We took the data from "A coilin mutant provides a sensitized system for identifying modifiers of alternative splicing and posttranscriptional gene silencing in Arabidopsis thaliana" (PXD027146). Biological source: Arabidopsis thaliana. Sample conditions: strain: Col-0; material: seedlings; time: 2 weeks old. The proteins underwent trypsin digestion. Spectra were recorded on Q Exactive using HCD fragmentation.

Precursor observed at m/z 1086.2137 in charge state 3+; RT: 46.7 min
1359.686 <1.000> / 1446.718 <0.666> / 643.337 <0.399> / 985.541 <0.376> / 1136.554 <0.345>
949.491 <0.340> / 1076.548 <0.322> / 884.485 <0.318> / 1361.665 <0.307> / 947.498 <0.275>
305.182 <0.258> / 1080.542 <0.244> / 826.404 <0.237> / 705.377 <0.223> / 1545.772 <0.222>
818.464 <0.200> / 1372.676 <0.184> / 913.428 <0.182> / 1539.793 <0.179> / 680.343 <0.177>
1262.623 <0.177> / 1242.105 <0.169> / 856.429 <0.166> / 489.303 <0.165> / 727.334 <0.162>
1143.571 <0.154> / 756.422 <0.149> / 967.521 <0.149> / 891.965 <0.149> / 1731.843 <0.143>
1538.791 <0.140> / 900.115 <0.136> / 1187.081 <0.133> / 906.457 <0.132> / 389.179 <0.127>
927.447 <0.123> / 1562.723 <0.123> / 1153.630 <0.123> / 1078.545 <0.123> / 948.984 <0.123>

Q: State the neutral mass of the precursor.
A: 3255.619 Da, i.e. (m/z − 1.00728) × 3.

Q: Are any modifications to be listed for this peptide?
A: Yes. What should be reported: deamidation on N14.

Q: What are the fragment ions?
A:
y3 +SAK	305.18
y5 +AL	489.30
y7 +SE	705.38
y8 +L	818.46
y9 +E	947.50
y10 +E	1076.55
y11 +W	1262.62
y12 +P	1359.69
y12^2	680.34
y13 +S	1446.72
y14 +V	1545.77
y16 +GE	1731.84
y21^2	1136.55
y22^2 +T	1187.08
b6	643.34
b7 +L	756.42
b8 +Q	884.49
b9 +T	985.54
b11 +PA	1153.63
b16^2	856.43
b18^2 +VS	949.49
y23-H2O^2	1242.11
b9-H2O	967.52
precursor-NH3^3	1080.54

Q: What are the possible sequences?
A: LSANKELQTPAKEN(deam)GEVSPWEELSEALSAK
Chance of being right: 95%

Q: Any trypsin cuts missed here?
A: 2 (after K5 and K12).

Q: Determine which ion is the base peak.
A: At m/z 1359.686: y12, corresponding to the last 12 residues (PWEELSEALSAK), charge 1+.

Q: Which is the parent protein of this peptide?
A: Coilin (COIL, Q8RWK8), residues 534 to 563.

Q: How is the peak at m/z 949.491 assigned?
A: The ion observed at m/z 949.491 is b18^2. It represents the first 18 residues (LSANKELQTPAKENGEVS), charge 2+.